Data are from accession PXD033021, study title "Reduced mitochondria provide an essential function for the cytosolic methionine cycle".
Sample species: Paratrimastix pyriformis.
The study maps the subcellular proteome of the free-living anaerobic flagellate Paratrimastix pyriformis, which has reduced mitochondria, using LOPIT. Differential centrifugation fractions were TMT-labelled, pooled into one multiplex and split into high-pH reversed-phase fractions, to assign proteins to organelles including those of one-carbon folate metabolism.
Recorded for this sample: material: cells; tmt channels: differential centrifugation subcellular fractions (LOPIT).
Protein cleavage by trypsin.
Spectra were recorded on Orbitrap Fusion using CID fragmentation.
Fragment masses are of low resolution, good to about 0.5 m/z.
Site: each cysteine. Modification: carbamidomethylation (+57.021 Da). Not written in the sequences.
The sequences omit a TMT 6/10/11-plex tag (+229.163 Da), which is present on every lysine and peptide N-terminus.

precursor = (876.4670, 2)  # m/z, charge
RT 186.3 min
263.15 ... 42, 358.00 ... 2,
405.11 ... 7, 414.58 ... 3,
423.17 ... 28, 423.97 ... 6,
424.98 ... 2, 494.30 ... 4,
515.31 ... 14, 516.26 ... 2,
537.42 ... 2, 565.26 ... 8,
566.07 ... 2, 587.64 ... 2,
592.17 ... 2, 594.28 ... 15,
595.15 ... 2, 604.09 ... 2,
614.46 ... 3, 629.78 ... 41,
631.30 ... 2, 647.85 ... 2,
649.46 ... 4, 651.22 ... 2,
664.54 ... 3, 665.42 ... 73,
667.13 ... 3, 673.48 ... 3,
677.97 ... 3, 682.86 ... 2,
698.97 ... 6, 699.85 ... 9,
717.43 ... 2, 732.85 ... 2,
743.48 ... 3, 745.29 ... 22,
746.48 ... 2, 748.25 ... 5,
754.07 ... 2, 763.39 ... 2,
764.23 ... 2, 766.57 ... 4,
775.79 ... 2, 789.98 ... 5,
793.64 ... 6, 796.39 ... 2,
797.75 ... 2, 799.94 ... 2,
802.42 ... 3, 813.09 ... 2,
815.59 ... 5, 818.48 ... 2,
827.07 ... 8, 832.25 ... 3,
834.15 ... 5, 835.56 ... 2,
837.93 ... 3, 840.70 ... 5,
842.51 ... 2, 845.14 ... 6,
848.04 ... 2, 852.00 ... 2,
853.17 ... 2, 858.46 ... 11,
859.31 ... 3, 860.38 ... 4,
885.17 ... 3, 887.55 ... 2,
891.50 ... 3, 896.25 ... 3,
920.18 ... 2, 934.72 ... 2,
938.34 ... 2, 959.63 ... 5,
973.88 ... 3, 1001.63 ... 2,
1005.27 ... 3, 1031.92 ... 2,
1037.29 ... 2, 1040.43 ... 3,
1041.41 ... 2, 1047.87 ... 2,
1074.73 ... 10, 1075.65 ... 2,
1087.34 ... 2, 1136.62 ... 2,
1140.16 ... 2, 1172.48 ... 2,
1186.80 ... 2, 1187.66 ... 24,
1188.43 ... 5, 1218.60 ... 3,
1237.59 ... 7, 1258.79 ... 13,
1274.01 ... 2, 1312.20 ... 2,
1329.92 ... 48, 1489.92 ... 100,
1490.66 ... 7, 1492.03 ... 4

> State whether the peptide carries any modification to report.
None.

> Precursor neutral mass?
Computed: 1750.919 Da. Method: (m/z − 1.00728) × 2.

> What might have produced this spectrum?
TALPSFLDIAACPF (prob. 99%)

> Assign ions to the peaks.
b12 = 1489.92 | b11 = 1329.92 | y2 = 263.15 | y3 = 423.17 | b9 = 1187.66 | b4-H2O = 594.28 | b3 = 515.31 | b10 = 1258.79 | b8 = 1074.73 | y5 = 565.26 | y11 = 1237.59 | y3-H2O = 405.11 | y3 M+1 = 423.97 | b7 = 959.63 | y4 = 494.30 | b3 M+1 = 516.26 | b8 M+1 = 1075.65 | a6 = 818.48 | y5 M+1 = 566.07 | b4-H2O M+1 = 595.15

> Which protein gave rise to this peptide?
HEAT repeat-containing protein 1 (PAPYR_595, A0ABQ8UVW5), residues 227 to 240.

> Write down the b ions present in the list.
b3, b7, b8, b9, b10, b11 and b12.